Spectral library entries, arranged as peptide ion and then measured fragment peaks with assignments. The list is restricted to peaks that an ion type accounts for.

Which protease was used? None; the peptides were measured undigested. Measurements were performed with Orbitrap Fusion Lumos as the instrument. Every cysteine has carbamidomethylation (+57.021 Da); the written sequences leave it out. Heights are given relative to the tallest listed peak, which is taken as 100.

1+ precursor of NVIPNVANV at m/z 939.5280
186.123 35 a2
214.118 50 b2
232.128 7 y2
285.154 8 y3-H2O
303.166 3 y3
311.170 100 internal PNV
325.185 4 internal IPN
327.201 17 b3
382.207 46 internal PNVA
384.223 2 y4-H2O
396.259 4 a4
399.197 2 internal NVAN
402.234 4 y4
424.253 7 b4
496.249 23 internal PNVAN
499.250 3 y5-NH3
516.276 2 y5
596.301 13 y6-NH3
613.328 58 y6
637.366 3 b6
726.415 6 y7
Assignment confidence: 0.99

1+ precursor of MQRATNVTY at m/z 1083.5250
104.052 14 imm(M)
260.106 49 b2
283.127 12 y2
287.134 13 internal ATN
388.210 18 a3
416.206 66 b3
459.251 13 a4
470.216 39 b4-NH3
487.242 22 b4
571.264 31 b5-NH3
685.304 42 b6-NH3
702.332 38 b6
784.373 21 b7-NH3
807.398 35 y7-NH3
824.423 18 y7
874.455 39 a8
902.449 39 b8
1065.509 100 prec-H2O
1066.495 29 prec-NH3
Assignment confidence: 0.99

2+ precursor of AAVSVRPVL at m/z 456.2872
115.086 10 a2
132.102 2 y1
143.081 10 b2
143.118 4 internal AV-CO
159.112 2 internal VS-CO
169.133 1 internal PV-CO
171.112 1 internal AV
187.107 3 internal VS
197.128 5 internal PV
242.149 3 b3
311.170 1 b4-H2O
328.221 4 y3
329.181 1 b4
343.207 5 internal SVR
442.275 3 internal VSVR
467.295 1 y4-NH3
484.322 7 y4
583.391 17 y5
584.348 1 b6
652.413 2 y6-H2O
670.423 100 y6
752.478 2 a8
769.491 44 y7
780.466 2 b8
840.529 6 y8
Assignment confidence: 0.99

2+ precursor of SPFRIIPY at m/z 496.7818
120.080 3 imm(F)
136.075 2 imm(Y)
157.097 4 a2
182.080 1 y1
185.091 2 b2
279.133 81 y2
471.236 1 b4-NH3
488.260 21 b4
514.310 1 internal PFRI
530.344 1 internal FRII
573.348 19 a5
584.318 2 b5-NH3
601.344 39 b5
627.395 7 internal PFRII
661.402 2 y5
686.432 74 a6
696.416 1 b6-H2O
714.427 100 b6
783.484 2 a7
808.468 13 y6
811.478 2 b7
905.521 5 y7
Assignment confidence: 0.99